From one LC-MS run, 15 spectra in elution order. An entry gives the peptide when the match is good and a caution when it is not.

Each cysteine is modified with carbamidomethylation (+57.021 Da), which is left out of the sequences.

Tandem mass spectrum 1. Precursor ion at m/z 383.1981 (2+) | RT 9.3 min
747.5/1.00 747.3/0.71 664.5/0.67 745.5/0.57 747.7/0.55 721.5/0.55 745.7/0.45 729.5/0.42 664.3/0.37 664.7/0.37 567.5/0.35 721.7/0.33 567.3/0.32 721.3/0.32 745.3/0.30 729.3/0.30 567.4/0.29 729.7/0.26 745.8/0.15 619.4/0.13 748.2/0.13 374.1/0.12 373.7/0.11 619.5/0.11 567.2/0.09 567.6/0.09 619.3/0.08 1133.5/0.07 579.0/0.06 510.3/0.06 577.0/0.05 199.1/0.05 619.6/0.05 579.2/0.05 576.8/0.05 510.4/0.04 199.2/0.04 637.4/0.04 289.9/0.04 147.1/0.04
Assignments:
m/z 147.1: y1 +K
m/z 510.3: y4 +HPE
m/z 567.5: y5 +G
m/z 664.5: y6 +P
m/z 199.1: b2 +TP
m/z 619.4: b6
m/z 374.1: precursor-H2O^2+
Assignment: TPGHPEK
Confidence: 0.90

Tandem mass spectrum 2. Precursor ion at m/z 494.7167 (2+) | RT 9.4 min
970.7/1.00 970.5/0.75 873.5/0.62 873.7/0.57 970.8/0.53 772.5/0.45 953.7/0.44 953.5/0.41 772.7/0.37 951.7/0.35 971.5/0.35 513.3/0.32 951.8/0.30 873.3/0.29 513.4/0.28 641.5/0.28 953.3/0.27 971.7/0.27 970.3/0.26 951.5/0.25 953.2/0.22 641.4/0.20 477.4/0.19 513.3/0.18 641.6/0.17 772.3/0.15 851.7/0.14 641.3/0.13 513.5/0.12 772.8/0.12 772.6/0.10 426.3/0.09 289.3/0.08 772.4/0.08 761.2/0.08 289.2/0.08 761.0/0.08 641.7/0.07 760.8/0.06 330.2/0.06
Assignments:
m/z 289.3: y2 +NR
m/z 426.3: y3 +H
m/z 513.3: y4 +S
m/z 641.5: y5 +Q
m/z 772.5: y6 +M
m/z 873.5: y7 +T
m/z 330.2: b3-H2O
Assignment: DTMQSHNR
Confidence: 0.90

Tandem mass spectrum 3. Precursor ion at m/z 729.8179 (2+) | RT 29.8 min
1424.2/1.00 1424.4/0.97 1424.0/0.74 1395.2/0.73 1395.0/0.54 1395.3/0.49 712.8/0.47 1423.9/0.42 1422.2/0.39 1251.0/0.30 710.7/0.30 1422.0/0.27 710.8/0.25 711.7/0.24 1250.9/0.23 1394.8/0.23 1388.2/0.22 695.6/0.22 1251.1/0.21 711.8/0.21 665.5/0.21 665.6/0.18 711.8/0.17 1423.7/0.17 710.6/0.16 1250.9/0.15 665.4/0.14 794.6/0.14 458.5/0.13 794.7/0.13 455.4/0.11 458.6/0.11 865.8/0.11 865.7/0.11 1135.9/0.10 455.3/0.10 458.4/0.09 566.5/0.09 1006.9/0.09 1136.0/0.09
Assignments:
m/z 665.5: y6
m/z 1006.9: y9 +NQV
m/z 1135.9: y10 +E
m/z 1251.0: y11 +D
m/z 695.6: b6
m/z 794.6: b7 +V
m/z 865.8: b8 +A
Assignment: AHDENQVAQM[Oxidation]GDK
Confidence: 0.90

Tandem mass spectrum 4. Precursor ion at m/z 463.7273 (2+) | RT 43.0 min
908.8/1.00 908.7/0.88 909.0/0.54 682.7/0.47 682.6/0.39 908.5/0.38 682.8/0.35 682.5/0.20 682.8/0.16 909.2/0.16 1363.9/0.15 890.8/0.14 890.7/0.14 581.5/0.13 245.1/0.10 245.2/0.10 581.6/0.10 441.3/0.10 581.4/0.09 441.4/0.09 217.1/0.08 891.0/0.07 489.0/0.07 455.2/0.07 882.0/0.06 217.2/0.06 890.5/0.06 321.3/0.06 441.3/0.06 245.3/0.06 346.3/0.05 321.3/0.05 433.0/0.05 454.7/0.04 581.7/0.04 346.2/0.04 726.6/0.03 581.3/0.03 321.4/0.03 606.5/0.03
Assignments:
m/z 321.3: y3 +SSK
m/z 581.5: y5 +LF
m/z 682.7: y6 +T
m/z 245.1: b2 +DE
m/z 346.3: b3 +T
m/z 606.5: b5 +LF
m/z 441.3: b4-H2O
Assignment: DETLFSSK
Confidence: 0.90

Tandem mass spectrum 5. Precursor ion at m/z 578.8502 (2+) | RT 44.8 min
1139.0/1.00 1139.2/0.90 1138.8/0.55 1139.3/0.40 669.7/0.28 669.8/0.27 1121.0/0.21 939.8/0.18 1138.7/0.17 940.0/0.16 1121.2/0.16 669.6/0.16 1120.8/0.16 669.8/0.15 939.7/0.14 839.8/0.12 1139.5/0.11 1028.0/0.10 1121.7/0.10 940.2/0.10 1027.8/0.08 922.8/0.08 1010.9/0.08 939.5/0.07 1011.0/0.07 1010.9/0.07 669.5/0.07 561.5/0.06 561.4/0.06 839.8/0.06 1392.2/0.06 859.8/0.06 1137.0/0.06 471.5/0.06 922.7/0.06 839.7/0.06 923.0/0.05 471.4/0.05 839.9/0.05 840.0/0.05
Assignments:
m/z 669.7: y6
m/z 839.8: y8 +GI
m/z 1028.0: y10 +ST
m/z 922.8: y9-H2O
Assignment: ESTGIAKPILK
Confidence: 0.90

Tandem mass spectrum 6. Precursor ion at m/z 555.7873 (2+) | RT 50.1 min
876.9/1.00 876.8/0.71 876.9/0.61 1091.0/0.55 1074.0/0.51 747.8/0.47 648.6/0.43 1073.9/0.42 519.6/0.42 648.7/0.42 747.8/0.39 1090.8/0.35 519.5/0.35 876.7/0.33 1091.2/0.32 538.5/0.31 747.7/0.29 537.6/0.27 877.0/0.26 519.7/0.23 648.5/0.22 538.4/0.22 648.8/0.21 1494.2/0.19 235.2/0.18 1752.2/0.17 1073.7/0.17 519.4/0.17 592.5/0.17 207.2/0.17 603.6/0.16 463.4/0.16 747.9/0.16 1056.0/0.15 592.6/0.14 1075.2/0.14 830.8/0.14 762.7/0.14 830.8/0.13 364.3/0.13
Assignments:
m/z 519.6: y5
m/z 648.6: y6 +E
m/z 747.8: y7 +V
m/z 876.9: y8 +E
m/z 235.2: b2 +AY
m/z 364.3: b3 +E
m/z 463.4: b4 +V
m/z 592.5: b5 +E
m/z 762.7: b7 +GL
m/z 207.2: a2
Assignment: AYEVEGLTTK
Confidence: 0.90

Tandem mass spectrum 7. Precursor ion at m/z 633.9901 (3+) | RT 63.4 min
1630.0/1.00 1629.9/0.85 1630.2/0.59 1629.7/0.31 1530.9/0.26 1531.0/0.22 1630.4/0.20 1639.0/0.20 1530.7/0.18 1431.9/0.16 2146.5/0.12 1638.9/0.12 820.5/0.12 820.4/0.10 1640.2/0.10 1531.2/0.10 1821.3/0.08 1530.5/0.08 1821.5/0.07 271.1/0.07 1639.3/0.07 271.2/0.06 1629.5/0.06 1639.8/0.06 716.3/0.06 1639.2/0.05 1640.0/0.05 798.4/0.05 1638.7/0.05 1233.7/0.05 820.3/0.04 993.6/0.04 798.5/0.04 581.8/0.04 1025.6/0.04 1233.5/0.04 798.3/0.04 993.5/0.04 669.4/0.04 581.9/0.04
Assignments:
m/z 1431.9: y12
m/z 716.3: y12^2+
m/z 1530.9: y13 +V
m/z 1630.0: y14 +V
m/z 271.1: b3 +NGV
Assignment: NGVVVYDGEINSLQHQK
Confidence: 0.90

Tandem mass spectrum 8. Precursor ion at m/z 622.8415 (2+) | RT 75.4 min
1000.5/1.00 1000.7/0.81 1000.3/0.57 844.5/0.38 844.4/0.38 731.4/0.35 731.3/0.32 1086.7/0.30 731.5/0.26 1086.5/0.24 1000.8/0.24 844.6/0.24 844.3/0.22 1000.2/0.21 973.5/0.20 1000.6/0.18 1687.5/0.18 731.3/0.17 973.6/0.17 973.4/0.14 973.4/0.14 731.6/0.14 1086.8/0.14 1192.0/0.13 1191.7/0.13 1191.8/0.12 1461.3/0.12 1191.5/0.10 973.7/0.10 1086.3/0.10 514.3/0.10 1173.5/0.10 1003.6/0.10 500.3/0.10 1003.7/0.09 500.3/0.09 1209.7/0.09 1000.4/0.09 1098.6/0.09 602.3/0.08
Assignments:
m/z 602.3: y5
m/z 731.4: y6 +E
m/z 844.5: y7 +I
m/z 973.5: y8 +E
m/z 1086.7: y9 +L
m/z 1173.5: y10 +S
m/z 514.3: b5
m/z 1098.6: b10
Assignment: ASLEIEDNLLK
Confidence: 0.90

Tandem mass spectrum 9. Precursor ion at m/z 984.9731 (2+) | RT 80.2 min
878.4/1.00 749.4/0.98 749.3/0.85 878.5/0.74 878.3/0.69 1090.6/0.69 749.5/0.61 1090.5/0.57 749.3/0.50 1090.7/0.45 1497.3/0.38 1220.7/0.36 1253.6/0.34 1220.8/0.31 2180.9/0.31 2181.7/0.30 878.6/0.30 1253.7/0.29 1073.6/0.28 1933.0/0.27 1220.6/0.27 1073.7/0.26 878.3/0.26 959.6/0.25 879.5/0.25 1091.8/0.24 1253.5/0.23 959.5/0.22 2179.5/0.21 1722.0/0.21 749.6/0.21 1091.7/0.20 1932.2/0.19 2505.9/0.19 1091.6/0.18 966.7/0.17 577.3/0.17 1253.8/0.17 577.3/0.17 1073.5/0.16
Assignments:
m/z 577.3: y7
m/z 749.4: y9 +GD
m/z 878.4: y10 +E
m/z 1090.6: y12 +LV
m/z 1253.6: y13 +Y
m/z 1220.7: b11
m/z 959.6: y11-H2O
m/z 1073.5: b10-H2O or y12-NH3
Assignment: DSSIAELYLVEGDSAGGSAK
Confidence: 0.90

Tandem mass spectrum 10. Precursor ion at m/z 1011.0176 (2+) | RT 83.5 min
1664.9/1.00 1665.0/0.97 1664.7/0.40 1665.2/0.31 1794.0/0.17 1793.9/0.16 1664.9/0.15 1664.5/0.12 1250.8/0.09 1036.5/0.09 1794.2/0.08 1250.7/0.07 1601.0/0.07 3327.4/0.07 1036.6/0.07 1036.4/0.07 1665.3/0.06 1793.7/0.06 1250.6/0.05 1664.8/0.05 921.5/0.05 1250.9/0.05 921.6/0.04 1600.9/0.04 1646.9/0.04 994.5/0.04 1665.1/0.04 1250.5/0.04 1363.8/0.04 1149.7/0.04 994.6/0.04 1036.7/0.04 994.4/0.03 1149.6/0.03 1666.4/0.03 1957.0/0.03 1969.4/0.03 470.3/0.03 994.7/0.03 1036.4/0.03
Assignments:
m/z 470.3: y4
m/z 921.5: y8
m/z 1036.5: y9 +D
m/z 1149.7: y10 +I
m/z 1250.8: y11 +T
m/z 1363.8: y12 +I
m/z 1664.9: y15 +PGM[Oxidation]
m/z 1794.0: y16 +E
m/z 1646.9: y15-H2O
Assignment: NIEPGM[Oxidation]ITIDSNYSPIIK
Confidence: 0.85
Alternative assignments: other [0.15]

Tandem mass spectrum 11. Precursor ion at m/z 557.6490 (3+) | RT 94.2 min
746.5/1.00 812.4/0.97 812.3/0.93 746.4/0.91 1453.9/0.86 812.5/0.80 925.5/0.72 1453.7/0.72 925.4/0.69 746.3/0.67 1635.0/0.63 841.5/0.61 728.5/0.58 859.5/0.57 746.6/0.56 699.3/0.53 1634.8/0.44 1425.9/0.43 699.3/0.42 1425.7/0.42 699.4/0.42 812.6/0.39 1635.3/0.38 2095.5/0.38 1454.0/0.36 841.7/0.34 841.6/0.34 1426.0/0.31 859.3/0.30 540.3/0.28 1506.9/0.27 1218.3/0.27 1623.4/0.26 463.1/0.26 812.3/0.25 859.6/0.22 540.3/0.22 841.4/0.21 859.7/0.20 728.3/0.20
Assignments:
m/z 746.5: y7
m/z 859.5: y8 +L
m/z 699.3: b6
m/z 812.4: b7 +L
m/z 925.5: b8 +L
m/z 463.1: b8^2+
m/z 728.3: y7-H2O
m/z 841.4: y8-H2O
m/z 1506.9: b14-H2O
Assignment: LNEINDLLGTNLTIK
Confidence: 0.60
Alternative assignments: other [0.40]

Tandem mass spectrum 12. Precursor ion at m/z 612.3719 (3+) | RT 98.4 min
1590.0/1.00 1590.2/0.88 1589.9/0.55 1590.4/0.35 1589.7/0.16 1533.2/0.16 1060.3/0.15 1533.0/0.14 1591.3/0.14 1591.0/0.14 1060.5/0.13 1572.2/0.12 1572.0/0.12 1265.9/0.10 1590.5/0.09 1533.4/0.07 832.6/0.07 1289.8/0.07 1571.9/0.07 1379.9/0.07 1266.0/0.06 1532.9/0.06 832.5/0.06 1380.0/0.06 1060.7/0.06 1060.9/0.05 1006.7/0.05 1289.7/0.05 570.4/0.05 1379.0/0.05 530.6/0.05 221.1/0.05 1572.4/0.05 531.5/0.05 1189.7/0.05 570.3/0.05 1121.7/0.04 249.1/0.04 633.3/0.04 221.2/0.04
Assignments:
m/z 570.4: y5
m/z 1265.9: b12
m/z 633.3: b12^2+
m/z 1379.0: b13 +I
m/z 1006.7: b10-H2O
Assignment: VLLALGLTENQIIVPNK
Confidence: 0.60
Alternative assignments: other [0.40]

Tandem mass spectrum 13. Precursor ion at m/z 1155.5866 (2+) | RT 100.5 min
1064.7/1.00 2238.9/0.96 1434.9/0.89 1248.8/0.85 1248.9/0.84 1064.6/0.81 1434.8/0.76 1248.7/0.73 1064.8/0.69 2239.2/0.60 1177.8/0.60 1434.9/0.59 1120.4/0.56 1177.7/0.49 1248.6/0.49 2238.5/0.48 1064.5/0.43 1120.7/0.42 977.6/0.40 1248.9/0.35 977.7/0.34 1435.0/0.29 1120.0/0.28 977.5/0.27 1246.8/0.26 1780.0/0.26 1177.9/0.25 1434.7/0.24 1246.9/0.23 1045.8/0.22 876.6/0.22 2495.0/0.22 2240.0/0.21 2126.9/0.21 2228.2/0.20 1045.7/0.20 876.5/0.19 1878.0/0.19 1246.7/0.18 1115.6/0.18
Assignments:
m/z 977.6: y9
m/z 1064.7: y10 +S
m/z 1177.8: y11 +L
m/z 1248.8: y12 +A
m/z 1434.9: y13 +W
m/z 1878.0: y17
m/z 876.6: b8
m/z 1246.8: b11 +WAL
m/z 1045.8: b9-NH3
m/z 1115.6: b10-H2O
m/z 1780.0: a17
Assignment: FALTTDNLWALSSNSSVENIK
Confidence: 0.90

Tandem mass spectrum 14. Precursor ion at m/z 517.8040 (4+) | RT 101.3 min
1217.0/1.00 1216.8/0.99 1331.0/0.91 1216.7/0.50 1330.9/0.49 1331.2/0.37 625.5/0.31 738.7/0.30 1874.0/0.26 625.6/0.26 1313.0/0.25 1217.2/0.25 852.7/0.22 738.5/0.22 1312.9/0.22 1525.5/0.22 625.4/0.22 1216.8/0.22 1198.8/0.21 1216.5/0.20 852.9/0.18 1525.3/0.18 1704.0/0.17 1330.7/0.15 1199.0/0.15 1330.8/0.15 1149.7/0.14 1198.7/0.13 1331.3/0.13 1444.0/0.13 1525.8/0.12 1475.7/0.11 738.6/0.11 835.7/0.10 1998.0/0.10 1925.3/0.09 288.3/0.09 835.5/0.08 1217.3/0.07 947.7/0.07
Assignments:
m/z 1217.0: y11
m/z 1331.0: y12 +N
m/z 1444.0: y13 +L
m/z 625.5: b5
m/z 738.7: b6 +L
m/z 852.7: b7 +N
m/z 1198.8: y11-H2O
m/z 1312.9: y12-H2O
m/z 835.7: b7-NH3
Assignment: RLLEILNPTAATMDILKR
Confidence: 0.60
Alternative assignments: other [0.40]

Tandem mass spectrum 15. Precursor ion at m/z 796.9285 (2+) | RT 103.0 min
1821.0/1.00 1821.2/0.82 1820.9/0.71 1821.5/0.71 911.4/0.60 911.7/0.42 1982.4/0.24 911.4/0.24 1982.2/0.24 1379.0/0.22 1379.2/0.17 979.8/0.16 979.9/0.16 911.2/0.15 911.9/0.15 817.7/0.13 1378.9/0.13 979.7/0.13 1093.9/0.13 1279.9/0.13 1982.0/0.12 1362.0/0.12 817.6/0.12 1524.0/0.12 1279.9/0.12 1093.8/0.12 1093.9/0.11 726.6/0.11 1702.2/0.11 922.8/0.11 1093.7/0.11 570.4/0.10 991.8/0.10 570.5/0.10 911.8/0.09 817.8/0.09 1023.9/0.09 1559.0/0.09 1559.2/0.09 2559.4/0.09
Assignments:
m/z 570.4: y4
m/z 726.6: y6 +GV
m/z 922.8: y8 +PV
m/z 979.8: y9 +G
m/z 1093.9: y10 +N
m/z 1279.9: y11 +W
m/z 1379.0: y12 +V
m/z 1023.9: b10
m/z 1362.0: y12-NH3
Assignment: TIVWNGPVGVFEFK
Confidence: 0.90

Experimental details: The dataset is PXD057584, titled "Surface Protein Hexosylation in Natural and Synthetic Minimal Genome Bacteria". Organisms in this study: Mycoplasmoides genitalium G37 and Mycoplasma mycoides subsp. capri str. GM12. The study tests whether the surface protein hexosylation system, which uses hexoses cleaved from exogenous oligosaccharides, is conserved in minimal-genome mycoplasmas, including the synthetic minimal bacterium JCVI-Syn3A. Membrane-enriched proteins were digested and analysed by LC-MS/MS to find hexosylated peptides and sites. Cleavage enzyme: trypsin. The instrument was LTQ Orbitrap Velos Pro. The fragment scans are low resolution (about ±0.5 m/z).